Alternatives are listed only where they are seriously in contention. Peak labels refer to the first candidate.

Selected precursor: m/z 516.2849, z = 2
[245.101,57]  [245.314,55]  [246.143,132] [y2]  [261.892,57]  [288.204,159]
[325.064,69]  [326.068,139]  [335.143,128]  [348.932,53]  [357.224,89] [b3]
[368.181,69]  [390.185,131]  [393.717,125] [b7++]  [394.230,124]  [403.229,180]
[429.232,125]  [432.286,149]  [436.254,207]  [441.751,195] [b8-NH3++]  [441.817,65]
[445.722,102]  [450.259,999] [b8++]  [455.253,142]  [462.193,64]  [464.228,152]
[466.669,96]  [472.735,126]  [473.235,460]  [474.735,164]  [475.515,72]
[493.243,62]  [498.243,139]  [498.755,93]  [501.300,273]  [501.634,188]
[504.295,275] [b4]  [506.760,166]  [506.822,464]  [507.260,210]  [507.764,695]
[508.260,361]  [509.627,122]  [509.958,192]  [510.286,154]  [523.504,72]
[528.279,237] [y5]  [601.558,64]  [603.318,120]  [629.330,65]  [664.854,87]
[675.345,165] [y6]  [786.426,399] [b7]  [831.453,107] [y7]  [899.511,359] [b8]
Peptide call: SLRFPGQLN, 0.99
Modified residues: none
Molecular formula: C46H74N14O13
Monoisotopic mass: 1030.5560 Da
Error: -0.7 ppm
Bond coverage: 5 of 8
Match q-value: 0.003
Neutral mass: 1030.555 Da

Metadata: The material is from Homo sapiens. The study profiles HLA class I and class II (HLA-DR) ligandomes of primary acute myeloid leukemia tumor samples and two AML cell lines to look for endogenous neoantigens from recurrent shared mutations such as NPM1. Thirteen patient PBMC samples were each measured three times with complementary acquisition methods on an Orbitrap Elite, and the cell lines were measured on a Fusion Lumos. Sample details: material: peripheral blood mononuclear cells; clinical group: acute myeloid leukemia; extract: HLA-bound peptides (immunoprecipitation). Was there a digestion step? No, the peptides were measured without protease treatment. The spectra were recorded with CID fragmentation.